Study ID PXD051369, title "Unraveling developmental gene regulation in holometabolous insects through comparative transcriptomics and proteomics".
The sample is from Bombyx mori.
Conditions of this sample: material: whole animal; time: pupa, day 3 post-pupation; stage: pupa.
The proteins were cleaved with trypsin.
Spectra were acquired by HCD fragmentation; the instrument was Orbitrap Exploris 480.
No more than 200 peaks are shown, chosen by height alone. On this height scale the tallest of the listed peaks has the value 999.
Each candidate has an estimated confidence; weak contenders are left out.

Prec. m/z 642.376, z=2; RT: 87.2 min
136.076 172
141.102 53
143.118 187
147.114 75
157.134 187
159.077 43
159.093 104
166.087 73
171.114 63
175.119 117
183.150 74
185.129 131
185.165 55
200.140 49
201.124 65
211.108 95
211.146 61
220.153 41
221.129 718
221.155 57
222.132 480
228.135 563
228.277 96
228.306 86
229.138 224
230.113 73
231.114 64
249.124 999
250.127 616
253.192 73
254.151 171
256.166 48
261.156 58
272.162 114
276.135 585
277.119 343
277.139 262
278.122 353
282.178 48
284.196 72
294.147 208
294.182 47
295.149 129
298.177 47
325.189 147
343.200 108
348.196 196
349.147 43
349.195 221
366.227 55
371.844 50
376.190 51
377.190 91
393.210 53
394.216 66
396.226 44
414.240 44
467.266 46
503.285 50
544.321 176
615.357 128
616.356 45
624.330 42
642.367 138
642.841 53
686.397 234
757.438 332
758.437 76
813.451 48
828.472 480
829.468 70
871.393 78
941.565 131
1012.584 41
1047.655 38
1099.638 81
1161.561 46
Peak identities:
| m/z | ion |
|---|---|
| 175.119 | y1 +R |
| 544.321 | y6 |
| 615.357 | y7 +A |
| 686.397 | y8 +A |
| 757.438 | y9 +A |
| 828.472 | y10 +A |
| 941.565 | y11 +L |
| 1012.584 | y12 +A |
| 1099.638 | y13 +S |
| 185.129 | b2 +AL |
| 272.162 | b3 +S |
| 343.200 | b4 +A |
| 254.151 | b3-18 |
| 325.189 | b4-18 |
| 157.134 | a2 |
| 256.166 | int ALA |
| 616.356 | y7 iso1 |
| 758.437 | y9 iso1 |
| 829.468 | y10 iso1 |
Match: ALSALAAAAGGALAR
Confidence: 0.99
Modified residues: none; Monoisotopic mass: 1282.7357 Da; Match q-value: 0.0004; Source protein: TOG domain-containing protein (A0A8R2LZP2); Organism: Bombyx mori; Neutral mass: 1282.737 Da; Stretches of unproven order: A1-L2, G10-A14